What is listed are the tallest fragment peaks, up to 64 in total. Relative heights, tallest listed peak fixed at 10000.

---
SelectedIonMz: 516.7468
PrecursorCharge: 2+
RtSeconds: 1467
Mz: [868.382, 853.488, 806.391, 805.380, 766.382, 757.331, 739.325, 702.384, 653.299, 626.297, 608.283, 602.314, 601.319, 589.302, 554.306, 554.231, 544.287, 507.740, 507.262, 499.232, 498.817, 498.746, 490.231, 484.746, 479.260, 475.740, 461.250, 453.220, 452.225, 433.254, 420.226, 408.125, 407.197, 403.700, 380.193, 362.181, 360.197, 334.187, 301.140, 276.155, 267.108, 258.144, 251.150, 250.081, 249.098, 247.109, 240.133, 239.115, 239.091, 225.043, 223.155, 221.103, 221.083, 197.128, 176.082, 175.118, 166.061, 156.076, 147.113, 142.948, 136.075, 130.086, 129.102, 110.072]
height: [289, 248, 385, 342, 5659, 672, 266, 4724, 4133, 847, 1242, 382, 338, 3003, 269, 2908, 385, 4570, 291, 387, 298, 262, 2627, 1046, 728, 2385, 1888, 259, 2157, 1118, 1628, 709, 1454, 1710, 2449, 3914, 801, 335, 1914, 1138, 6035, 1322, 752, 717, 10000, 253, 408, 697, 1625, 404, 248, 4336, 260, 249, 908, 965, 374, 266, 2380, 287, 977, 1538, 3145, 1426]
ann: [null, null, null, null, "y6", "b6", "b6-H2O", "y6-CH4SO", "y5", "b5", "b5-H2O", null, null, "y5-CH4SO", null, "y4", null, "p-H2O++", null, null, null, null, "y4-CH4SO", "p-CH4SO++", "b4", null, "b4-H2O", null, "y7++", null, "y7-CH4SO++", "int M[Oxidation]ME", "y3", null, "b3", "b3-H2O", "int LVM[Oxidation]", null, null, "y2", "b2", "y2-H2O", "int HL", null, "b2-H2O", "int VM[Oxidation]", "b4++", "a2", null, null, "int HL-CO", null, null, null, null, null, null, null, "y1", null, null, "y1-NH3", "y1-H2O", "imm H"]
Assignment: EHLVM[Oxidation]MEK
Certainty: secure, 99%
Other contenders: -
Mods: oxidation on M5; Formula: C43H73N11O14S2; Cleavages seen: 7 of 7; Protein: Dual specificity protein kinase CLK3 (CLK3, P49761)

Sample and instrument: Taxon: Homo sapiens. Protease: trypsin. Note that fragmentation was by HCD.